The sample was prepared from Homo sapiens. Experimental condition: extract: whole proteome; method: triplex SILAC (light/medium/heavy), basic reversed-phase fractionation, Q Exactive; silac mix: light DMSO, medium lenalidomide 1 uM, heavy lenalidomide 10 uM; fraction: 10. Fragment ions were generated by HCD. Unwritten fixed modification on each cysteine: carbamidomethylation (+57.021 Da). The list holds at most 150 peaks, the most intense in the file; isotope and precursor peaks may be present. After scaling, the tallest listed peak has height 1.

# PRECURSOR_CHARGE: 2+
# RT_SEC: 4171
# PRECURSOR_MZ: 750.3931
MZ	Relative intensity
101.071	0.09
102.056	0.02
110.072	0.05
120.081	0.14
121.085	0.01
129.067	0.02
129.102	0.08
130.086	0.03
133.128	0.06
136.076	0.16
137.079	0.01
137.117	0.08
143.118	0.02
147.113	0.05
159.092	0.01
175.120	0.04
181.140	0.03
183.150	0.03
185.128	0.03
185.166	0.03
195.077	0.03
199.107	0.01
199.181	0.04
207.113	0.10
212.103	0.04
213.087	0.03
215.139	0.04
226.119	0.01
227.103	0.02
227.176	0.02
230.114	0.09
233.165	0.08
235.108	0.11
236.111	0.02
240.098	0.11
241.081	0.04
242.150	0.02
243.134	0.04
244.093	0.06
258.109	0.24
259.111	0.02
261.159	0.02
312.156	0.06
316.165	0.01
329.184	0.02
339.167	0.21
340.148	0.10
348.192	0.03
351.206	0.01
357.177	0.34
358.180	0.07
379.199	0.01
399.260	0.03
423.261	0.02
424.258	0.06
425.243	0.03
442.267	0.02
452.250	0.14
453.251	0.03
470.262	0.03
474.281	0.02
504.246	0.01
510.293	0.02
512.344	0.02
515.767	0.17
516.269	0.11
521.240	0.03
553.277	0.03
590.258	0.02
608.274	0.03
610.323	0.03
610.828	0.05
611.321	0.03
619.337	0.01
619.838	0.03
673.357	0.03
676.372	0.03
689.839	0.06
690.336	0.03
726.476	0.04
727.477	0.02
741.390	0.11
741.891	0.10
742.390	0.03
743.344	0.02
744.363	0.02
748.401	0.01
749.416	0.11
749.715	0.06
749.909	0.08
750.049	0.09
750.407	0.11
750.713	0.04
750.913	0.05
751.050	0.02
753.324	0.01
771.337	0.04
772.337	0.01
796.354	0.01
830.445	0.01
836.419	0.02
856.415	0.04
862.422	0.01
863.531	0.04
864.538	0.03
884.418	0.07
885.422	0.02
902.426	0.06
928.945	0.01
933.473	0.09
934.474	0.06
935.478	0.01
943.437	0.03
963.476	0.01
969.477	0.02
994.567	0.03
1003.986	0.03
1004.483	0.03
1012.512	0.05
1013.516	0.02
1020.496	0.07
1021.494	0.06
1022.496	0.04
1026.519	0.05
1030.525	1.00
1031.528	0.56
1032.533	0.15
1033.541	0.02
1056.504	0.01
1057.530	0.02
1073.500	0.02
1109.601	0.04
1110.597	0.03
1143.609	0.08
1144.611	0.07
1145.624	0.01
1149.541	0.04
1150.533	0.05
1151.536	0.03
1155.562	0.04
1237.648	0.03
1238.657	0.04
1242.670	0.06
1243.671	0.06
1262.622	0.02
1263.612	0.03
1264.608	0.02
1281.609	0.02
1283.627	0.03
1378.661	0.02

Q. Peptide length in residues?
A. Its length is 12 residues.

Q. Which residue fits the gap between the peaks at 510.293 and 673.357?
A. For a gap of 163.064, the match is tyrosine (Y), with residue mass 163.063.

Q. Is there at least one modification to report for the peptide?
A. Negative.

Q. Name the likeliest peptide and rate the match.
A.
1. QEVIPPYYSYLK 99%

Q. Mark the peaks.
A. 147.113 is y1 | 423.261 is y3 | 510.293 is y4 | 673.357 is y5 | 836.419 is y6 | 933.473 is y7 | 1030.525 is y8 | 515.767 is y8(2+) | 1143.609 is y9 | 1242.670 is y10 | 258.109 is b2 | 357.177 is b3 | 470.262 is b4 | 129.102 is y1-H2O | 130.086 is y1-NH3 | 1012.512 is y8-H2O | 240.098 is b2-H2O | 241.081 is b2-NH3 | 339.167 is b3-H2O | 340.148 is b3-NH3 | 452.250 is b4-H2O | 101.071 is a1 | 230.114 is a2 | 329.184 is a3 | 442.267 is a4 | 741.390 is parent-H2O(2+) | 521.240 is int(PPYY) | 608.274 is int(PPYYS) | 771.337 is int(PPYYSY) | 102.056 is immonium E | 136.076 is immonium Y | 137.079 is immonium Y iso1 | 259.111 is b2 iso1 | 358.180 is b3 iso1 | 453.251 is b4-H2O iso1 | 516.269 is y8(2+) iso1 | 741.891 is parent-H2O(2+) iso1 | 742.390 is parent-H2O(2+) iso2 | 772.337 is int(PPYYSY) iso1 | 934.474 is y7 iso1 | 935.478 is y7 iso2 | 1013.516 is y8-H2O iso1 | 1031.528 is y8 iso1 | 1032.533 is y8 iso2 | 1033.541 is y8 iso3 | 1144.611 is y9 iso1 | 1145.624 is y9 iso2 | 1243.671 is y10 iso1

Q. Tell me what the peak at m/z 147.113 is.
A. m/z 147.113 is due to y1, that is, the last residue (K), charge 1+.

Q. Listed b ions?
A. b2, b3 and b4.

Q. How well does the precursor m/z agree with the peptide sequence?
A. The calculated m/z comes out at 750.3927, for an error of +0.6 ppm.